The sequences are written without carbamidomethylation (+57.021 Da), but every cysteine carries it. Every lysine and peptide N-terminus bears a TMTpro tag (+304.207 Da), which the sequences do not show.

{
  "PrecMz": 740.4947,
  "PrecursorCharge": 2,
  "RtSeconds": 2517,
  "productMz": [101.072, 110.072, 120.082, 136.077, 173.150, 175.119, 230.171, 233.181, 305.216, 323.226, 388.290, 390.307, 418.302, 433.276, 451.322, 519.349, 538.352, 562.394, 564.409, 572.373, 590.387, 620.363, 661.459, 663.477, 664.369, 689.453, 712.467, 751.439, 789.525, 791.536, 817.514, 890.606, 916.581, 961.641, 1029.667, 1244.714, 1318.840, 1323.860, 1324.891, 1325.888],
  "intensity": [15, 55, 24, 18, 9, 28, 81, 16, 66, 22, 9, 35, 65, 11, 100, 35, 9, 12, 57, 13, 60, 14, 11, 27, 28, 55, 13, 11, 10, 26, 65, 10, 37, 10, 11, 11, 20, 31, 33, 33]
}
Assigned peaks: 451.322 y1, 305.216 cleaved tag, 418.302 b1, 817.514 b5, 590.387 b3, 564.409 y2, 689.453 b4, 916.581 b6, 390.307 a1, 519.349 b2, 663.477 y3, 791.536 y4, 101.072 immonium Q, 572.373 b3-H2O, 562.394 a3, 1029.667 b7, 661.459 a4, 789.525 a5, 890.606 y5, 961.641 y6
Peptide call: LTAVQVLK
Confidence: 99%
Alternative assignments: nothing close
Modified residues: only the fixed ones | Elemental formula: C56[13C]14H124N12[15N]4O17 | Precursor error: +4.5 ppm | Backbone bonds with an ion: 7 of 7 | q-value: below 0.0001 | Stretches of unproven order: none

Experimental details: Organism(s): Mus musculus. Recorded for this sample: material: medial prefrontal cortex. Digestion was done with trypsin. Instrument for these spectra: Orbitrap Fusion Lumos.